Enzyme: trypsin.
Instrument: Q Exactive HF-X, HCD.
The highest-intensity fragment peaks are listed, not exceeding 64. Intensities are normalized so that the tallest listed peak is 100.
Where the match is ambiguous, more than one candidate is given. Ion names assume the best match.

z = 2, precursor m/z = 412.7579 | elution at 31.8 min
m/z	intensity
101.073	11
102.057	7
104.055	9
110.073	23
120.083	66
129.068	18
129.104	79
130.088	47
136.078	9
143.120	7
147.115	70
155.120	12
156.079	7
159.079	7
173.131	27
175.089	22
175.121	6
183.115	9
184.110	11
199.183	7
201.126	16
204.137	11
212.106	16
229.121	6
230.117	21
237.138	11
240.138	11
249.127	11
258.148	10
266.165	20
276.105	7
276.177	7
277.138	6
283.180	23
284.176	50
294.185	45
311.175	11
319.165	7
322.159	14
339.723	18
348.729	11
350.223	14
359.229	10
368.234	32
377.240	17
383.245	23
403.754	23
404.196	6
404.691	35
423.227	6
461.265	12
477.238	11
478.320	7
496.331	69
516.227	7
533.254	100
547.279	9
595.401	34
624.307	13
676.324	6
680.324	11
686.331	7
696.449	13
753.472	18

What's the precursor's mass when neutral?
823.501 Da; that is (m/z − 1.00728) times 2.

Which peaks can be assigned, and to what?
a2 at 101.073, H immonium at 110.073, b2 at 129.068, y1-H2O at 129.104, y1-NH3 at 130.088, y1 at 147.115, internal-GT at 159.079, internal-TV-CO at 173.131, internal-TV-H2O at 183.115, internal-TV at 201.126, b3-H2O at 212.106, b3 at 230.117, internal-VH at 237.138, internal-GTV-H2O at 240.138, internal-GTV at 258.148, y2-H2O at 266.165, y2 at 284.176, b4-H2O at 311.175, y6-H2O(2+) at 339.723, y6(2+) at 348.729, internal-LVH at 350.223, y7-H2O(2+) at 368.234, y7(2+) at 377.240, y3 at 383.245, parent-H2O(2+) at 403.754, y4-H2O at 478.320, y4 at 496.331, y5 at 595.401, y6 at 696.449, y7 at 753.472

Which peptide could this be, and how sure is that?
AGTVLVHK (high)

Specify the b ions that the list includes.
b2 and b3.

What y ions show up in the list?
y1, y2, y3, y4, y5, y6 and y7.